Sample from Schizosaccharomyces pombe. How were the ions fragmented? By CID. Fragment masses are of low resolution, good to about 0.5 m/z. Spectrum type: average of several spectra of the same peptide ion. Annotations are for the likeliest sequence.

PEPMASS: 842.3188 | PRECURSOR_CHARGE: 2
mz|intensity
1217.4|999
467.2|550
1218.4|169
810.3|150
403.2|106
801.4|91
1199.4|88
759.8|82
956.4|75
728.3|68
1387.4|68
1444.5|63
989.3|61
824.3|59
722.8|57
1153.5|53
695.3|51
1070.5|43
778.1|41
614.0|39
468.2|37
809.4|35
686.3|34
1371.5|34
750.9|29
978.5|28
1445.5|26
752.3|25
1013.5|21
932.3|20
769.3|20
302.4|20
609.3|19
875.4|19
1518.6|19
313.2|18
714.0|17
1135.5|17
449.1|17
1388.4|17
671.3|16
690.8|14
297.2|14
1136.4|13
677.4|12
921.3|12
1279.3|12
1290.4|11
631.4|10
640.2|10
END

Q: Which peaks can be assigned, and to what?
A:
ion	m/z
y4-H2O	449.1
y4	467.2
y4 isotope	468.2
y6	671.3
b8	695.3
y7	728.3
b9	752.3
b10	809.4
y9	932.3
b11	956.4
y10	989.3
b12	1013.5
b13	1070.5
b14-H2O	1199.4
b14	1217.4
b14 isotope	1218.4
b16	1371.5
y14	1387.4
y14 isotope	1388.4
y15	1444.5
y15 isotope	1445.5
b17	1518.6

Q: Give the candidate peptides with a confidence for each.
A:
  APAGPPGM[Oxidation]GGM[Oxidation]GGM[Oxidation]PGM[Oxidation]M[Oxidation]	high, 99%

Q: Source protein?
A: Heat shock protein 60, mitochondrial (hsp60, Q09864), residues 565 to 582.

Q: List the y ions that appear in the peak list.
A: y4, y6, y7, y9, y10, y14 and y15.

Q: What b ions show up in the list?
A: b8, b9, b10, b11, b12, b13, b14, b16 and b17.